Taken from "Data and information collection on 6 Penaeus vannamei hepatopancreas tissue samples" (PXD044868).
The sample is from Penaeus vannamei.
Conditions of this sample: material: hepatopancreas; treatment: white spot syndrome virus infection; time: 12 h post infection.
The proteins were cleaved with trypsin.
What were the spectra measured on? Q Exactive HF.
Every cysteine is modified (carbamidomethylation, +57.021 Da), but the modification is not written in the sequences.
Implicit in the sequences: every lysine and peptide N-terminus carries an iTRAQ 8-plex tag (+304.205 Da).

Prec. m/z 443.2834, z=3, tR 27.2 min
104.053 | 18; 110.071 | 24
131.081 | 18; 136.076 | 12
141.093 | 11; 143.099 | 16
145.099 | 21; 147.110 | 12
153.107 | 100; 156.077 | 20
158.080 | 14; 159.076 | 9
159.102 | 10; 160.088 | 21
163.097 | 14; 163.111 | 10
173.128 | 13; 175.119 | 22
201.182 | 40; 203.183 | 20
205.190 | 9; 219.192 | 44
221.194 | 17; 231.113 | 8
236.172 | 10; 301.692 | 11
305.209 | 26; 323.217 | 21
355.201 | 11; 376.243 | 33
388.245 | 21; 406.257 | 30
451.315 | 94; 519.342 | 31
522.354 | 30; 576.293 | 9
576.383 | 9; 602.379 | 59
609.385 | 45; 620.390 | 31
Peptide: TLTVSAK - 0.99
Precursor error: -3.7 ppm; Protein match: Heat shock protein (C7M84_025106, A0A423TZ62); Taxon: Penaeus vannamei; Observed mass: 1326.828 Da; Residues whose order the peaks leave open: none
Fragment ions: 305.209 [tag ion]; 406.257 [b1]; 451.315 [y1]; 519.342 [b2]; 522.354 [y2]; 602.379 [b3-H2O]; 609.385 [y3]; 620.390 [b3]